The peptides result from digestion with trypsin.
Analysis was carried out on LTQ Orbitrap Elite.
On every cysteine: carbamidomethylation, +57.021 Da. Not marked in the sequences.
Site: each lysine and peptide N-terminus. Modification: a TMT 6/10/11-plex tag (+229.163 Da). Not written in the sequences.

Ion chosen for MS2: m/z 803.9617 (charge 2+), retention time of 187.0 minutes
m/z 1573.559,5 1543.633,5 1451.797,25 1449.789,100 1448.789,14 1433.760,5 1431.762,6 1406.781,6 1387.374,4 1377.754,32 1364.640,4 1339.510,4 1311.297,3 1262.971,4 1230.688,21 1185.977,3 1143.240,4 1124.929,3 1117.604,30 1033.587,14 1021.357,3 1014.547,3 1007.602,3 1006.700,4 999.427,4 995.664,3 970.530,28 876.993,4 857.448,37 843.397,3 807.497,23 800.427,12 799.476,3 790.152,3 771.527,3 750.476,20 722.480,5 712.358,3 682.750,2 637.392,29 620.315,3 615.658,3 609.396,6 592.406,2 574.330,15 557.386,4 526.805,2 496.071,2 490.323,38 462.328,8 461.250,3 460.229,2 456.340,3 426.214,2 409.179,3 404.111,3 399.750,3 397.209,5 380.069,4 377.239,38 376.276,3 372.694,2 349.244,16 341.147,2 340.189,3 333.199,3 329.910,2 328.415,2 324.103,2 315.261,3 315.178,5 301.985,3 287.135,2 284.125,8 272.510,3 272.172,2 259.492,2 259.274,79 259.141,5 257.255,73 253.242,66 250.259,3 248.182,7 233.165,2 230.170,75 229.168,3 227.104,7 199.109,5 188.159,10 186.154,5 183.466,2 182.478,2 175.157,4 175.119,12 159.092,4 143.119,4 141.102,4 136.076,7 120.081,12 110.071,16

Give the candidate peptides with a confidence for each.
FLFLGPEIGGATR
Chance of being right: 99%

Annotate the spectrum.
F immonium at 120.081; y1 at 175.119; cleaved tag at 230.170; y2-NH3 at 259.141; int. GPE at 284.125; int. GGAT at 287.135; int. PEI at 340.189; a1 at 349.244; b1 at 377.239; int. LGPE at 397.209; y5 at 461.250; a2 at 462.328; b2 at 490.323; y6 at 574.330; a3 at 609.396; b3 at 637.392; a4 at 722.480; b4 at 750.476; y8 at 800.427; b5 at 807.497; y9 at 857.448; y10 at 970.530; b7 at 1033.587; y11 at 1117.604; y12 at 1230.688